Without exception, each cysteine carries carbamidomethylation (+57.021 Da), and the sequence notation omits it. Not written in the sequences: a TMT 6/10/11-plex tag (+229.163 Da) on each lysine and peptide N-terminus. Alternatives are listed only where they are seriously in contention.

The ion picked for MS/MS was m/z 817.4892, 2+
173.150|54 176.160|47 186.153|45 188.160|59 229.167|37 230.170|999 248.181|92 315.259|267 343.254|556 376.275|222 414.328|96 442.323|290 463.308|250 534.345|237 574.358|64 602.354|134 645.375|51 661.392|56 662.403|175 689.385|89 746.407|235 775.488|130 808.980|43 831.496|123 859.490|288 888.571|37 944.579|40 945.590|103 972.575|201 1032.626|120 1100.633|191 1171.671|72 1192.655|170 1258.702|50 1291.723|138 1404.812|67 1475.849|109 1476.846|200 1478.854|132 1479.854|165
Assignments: 230.170 (cleaved tag); 315.259 (a(1)); 343.254 (b(1)); 376.275 (y(1)); 414.328 (a(2)); 442.323 (b(2)); 463.308 (y(2)); 534.345 (y(3)); 574.358 (a(3)); 602.354 (b(3)); 645.375 (y(4)-NH3); 661.392 (a(4)); 662.403 (y(4)); 689.385 (b(4)); 746.407 (b(5)); 775.488 (y(5)); 808.980 (precursor-NH3++); 831.496 (a(6)); 859.490 (b(6)); 888.571 (y(6)); 944.579 (a(7)); 945.590 (y(7)); 972.575 (b(7)); 1032.626 (y(8)); 1100.633 (b(8)); 1171.671 (b(9)); 1192.655 (y(9)); 1258.702 (b(10)); 1291.723 (y(10))
Suggested sequence: LVCSGLLQASK
Assignment confidence: 99%
Competing matches: none
Modified residues: only the fixed ones | Chemical formula: C66[13C]8H130N16[15N]2O20S | Error: -0.0 ppm | Explained intensity: 84% | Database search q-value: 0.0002 | Species: Homo sapiens | Order taken from the database: none

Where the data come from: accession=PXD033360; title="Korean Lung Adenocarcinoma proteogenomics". The sample was prepared from Homo sapiens. Sample conditions: material: lung tissue; clinical group: never-smoker lung adenocarcinoma without EGFR or ALK alteration; extract: tryptic peptides, high-pH reversed-phase fraction, global proteome; fraction: 1. enzyme=trypsin. Instrument used: Q Exactive. Fragmentation used: HCD.